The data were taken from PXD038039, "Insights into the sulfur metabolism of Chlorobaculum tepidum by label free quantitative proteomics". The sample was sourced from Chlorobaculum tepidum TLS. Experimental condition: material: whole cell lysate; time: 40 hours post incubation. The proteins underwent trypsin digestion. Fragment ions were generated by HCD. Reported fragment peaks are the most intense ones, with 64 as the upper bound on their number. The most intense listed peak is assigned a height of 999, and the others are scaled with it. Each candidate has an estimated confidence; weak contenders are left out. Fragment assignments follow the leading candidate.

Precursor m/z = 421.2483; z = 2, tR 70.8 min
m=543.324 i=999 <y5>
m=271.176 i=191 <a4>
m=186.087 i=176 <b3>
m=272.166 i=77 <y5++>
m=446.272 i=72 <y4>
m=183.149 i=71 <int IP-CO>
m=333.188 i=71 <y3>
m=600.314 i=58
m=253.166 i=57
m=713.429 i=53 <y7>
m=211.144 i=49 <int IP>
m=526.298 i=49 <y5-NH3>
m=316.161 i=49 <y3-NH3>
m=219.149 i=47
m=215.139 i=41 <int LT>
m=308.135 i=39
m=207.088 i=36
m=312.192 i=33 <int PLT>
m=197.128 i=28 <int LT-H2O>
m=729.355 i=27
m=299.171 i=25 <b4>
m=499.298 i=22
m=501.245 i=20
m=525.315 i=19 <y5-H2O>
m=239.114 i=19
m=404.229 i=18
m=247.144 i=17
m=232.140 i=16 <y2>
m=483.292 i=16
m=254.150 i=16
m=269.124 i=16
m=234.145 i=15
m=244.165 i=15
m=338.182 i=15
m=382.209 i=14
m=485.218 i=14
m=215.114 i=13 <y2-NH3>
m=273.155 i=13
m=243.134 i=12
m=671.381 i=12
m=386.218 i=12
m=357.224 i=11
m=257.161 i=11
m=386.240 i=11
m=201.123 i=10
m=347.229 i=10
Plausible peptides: {"GAGIPLTGR": "99%"}
PTMs: none
Molecular formula: C36H64N12O11
Monoisotopic mass: 840.4818 Da
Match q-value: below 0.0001
Protein's organism: Chlorobaculum tepidum